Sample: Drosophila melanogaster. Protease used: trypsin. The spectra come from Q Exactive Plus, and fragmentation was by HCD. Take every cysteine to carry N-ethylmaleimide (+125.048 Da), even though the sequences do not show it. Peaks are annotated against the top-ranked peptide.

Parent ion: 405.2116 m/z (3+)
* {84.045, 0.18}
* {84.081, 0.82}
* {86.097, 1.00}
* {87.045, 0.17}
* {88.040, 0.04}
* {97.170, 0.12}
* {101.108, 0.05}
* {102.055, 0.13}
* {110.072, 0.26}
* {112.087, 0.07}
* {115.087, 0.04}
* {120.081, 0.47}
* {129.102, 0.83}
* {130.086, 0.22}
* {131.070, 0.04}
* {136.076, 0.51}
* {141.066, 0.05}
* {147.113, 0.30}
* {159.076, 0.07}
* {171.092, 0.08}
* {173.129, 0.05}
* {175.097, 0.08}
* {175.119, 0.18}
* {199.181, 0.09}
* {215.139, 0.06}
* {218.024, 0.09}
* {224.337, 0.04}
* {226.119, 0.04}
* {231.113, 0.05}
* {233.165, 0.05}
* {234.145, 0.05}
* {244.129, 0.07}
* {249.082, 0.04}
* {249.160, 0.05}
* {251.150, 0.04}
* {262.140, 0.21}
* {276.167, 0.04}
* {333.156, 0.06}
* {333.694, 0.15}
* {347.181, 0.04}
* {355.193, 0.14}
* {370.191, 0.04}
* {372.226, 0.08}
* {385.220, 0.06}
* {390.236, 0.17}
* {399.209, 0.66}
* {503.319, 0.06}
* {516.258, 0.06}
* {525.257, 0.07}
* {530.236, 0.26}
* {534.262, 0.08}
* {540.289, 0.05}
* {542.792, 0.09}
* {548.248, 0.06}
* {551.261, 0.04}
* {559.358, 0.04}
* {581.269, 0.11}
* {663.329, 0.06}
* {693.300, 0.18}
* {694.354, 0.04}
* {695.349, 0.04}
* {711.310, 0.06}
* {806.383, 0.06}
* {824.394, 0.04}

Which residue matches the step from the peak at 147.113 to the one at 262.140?
The peaks are 115.027 apart, matching aspartate (D) with residue mass 115.027.

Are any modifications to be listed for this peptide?
No, nothing to report.

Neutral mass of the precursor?
Mass (neutral) 1212.613 Da, computed as (m/z − 1.00728) × 3.

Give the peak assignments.
immonium L/I (86.10) | y1-H2O (129.10) | immonium K-NH3 (84.08) | parent-H2O^3 (399.21) | immonium Y (136.08) | immonium F (120.08) | y1 (147.11) | b4-H2O (530.24) | y1-NH3 (130.09) | y2 (262.14) | b5-H2O (693.30) | immonium E-H2O (84.05) | y3 (390.24) | y5^2 (333.69) | a1 (102.06) | y8^2 (542.79) | y3-H2O (372.23) | b8^2 (534.26) | b8-H2O^2 (525.26) | y2-H2O (244.13) | immonium R-NH3 (112.09) | y4 (503.32) | b6-H2O (806.38) | b4 (548.25) | b5 (711.31) | immonium K (101.11) | b6 (824.39) | immonium D (88.04)

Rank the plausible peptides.
EFRDYIKDK
Chance of being right: 99%

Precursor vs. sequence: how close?
The theoretical value, m/z 405.2119, yields a relative error of -0.8 ppm.

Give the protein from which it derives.
Uncharacterized protein, isoform C (CG31367, A0A0B4KFB8), residues 1029 to 1037 (shared; other genes: 2).

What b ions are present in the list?
b4, b5, b6 and b8.